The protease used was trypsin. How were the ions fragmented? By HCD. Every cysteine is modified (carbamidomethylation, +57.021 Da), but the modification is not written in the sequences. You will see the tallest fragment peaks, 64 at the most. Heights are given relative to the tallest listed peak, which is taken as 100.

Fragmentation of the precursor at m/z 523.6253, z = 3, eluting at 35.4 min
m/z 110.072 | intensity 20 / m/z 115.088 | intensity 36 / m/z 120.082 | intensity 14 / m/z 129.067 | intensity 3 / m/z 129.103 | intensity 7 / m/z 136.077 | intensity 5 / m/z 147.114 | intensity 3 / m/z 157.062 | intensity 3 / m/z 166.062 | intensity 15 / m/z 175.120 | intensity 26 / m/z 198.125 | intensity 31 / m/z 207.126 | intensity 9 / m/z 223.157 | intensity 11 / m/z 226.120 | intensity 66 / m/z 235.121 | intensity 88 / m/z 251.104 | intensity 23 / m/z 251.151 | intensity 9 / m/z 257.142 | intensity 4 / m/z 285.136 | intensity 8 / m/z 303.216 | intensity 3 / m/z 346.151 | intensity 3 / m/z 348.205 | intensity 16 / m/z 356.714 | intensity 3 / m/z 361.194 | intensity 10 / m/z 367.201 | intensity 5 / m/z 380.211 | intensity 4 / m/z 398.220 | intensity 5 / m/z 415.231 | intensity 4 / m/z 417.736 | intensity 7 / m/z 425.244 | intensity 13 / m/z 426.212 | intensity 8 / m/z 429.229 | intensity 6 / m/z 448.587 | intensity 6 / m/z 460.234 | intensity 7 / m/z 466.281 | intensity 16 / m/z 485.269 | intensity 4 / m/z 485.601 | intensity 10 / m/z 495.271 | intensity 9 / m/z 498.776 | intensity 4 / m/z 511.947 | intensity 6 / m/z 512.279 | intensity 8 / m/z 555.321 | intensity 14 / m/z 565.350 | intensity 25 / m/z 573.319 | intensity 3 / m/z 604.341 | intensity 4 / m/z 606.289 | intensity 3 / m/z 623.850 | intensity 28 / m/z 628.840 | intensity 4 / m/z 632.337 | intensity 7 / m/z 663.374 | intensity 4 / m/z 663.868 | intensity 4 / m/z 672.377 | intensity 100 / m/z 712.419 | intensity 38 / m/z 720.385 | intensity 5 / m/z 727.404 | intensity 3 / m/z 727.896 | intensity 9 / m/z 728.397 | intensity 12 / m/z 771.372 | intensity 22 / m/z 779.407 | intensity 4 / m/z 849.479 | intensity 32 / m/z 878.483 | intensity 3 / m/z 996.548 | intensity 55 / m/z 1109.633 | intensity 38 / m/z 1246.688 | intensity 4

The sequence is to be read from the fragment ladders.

A precursor at m/z 523.6253 with charge 3+ means a neutral mass of 1567.854 Da.

We read the y series from the C-terminus, starting from water plus a proton (19.018):
y1 175.120: +156.102 = R
y2 303.216: +128.096 = K
y3 466.281: +163.065 = Y
y4 565.350: +99.069 = V
y5 712.419: +147.069 = F
y6 849.479: +137.060 = H
y7 996.548: +147.069 = F
y8 1109.633: +113.085 = L/I
y9 1246.688: +137.055 = H
Step from the last y ion to MH+: 322.17 = a gap of unknown composition

b series, read from the N-terminus, starting from a proton (1.007):
b2 226.120: +225.113 = perhaps P + Q (order unknown)
b4 460.234: +234.114 = perhaps A + Y, or F + S, or H + P (order unknown)
b5 573.319: +113.085 = L/I
b6 720.385: +147.066 = F

Given the precursor mass, the b ion at 226.120 and the y ion at 1246.688 break bonds that are 97.06 apart: P

Result: <225.113>PHLFHFVYKR, incomplete where a mass is shown. Any L could be I.

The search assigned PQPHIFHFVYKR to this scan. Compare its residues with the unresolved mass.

The gap of 225.113 is PQ, calculated 225.111.
Whole peptide: calculated 1567.841 Da, measured 1567.854.

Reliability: 99%
Fragment ions: 110.072 imm(H); 120.082 imm(F); 136.077 imm(Y); 175.120 y1; 198.125 a2; 207.126 int PH-28; 223.157 int HI-28; 226.120 b2; 235.121 int PH; 251.151 int HI; 257.142 int FH-28; 285.136 int FH; 303.216 y2; 348.205 int PHI; 356.714 y5^2+; 398.220 int HIF; 425.244 y6^2+; 429.229 b7^2+; 448.587 y10^3+; 460.234 b4; 466.281 y3; 498.776 y7^2+; 555.321 y8^2+; 565.350 y4; 573.319 b5; 623.850 y9^2+; 632.337 int PHIFH; 663.868 y10-17^2+; 672.377 y10^2+; 712.419 y5; 720.385 b6; 727.896 y11-17^2+; 728.397 y11-17^2+ iso1; 779.407 int PHIFHF; 849.479 y6; 996.548 y7; 1109.633 y8; 1246.688 y9